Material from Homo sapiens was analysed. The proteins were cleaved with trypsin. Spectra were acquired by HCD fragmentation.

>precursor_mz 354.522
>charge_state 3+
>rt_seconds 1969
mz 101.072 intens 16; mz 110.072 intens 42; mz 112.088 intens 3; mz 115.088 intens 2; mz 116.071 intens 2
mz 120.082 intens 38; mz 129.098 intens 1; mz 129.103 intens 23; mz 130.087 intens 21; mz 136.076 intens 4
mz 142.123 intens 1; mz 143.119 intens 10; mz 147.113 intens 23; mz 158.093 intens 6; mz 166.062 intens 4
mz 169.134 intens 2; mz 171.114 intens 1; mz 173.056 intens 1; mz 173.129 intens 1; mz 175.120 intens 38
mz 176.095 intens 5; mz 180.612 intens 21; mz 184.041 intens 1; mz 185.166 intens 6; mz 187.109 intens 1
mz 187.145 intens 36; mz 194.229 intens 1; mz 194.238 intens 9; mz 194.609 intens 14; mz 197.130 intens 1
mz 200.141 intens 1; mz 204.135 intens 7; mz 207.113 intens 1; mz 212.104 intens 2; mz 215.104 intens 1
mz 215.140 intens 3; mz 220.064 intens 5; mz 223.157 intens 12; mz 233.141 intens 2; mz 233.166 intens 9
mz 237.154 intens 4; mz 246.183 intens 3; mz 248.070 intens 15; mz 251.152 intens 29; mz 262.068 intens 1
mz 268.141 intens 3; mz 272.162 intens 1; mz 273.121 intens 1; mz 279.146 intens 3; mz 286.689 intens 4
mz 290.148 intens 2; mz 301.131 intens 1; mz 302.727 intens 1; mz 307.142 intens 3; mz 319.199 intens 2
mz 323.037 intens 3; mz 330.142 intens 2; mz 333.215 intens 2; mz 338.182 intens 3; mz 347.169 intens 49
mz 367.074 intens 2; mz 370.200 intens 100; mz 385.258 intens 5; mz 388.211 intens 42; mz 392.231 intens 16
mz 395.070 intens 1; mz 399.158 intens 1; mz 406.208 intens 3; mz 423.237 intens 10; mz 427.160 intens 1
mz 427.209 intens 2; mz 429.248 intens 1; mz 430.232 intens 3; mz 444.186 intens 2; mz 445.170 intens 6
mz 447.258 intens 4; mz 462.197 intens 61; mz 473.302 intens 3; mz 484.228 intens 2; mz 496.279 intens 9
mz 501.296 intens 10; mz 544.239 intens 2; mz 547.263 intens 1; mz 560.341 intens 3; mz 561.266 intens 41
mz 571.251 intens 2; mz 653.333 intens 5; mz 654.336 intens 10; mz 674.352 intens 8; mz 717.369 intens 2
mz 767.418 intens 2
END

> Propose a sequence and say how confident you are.
HIHIVDGDR, probability 99%

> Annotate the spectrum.
370.20: b3-H2O, 462.20: y4, 347.17: y3, 110.07: immonium H, 388.21: b3, 561.27: y5, 175.12: y1, 251.15: b2, 194.61: b3 2+, 223.16: a2, 501.30: b4, 674.35: y6, 158.09: y1-NH3, 445.17: y4-NH3, 112.09: immonium R-NH3, 406.21: y7 2+, 473.30: a4, 444.19: y4-H2O, 233.14: b2-H2O, 330.14: y3-NH3, 290.15: y2, 544.24: y5-NH3, 273.12: y2-NH3, 187.11: int VD-CO, 173.06: int DG, 215.10: int VD

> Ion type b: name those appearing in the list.
b2, b3 and b4.

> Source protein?
Heparan sulfate glucosamine 3-O-sulfotransferase 1 (HS3ST1, O14792), residues 211 to 219.

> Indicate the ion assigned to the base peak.
The identity of the m/z 370.200 peak is b3-H2O: the first 3 residues (HIH), charge 1+ after loss of water.

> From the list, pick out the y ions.
y1, y2, y3, y4, y5, y6 and y7.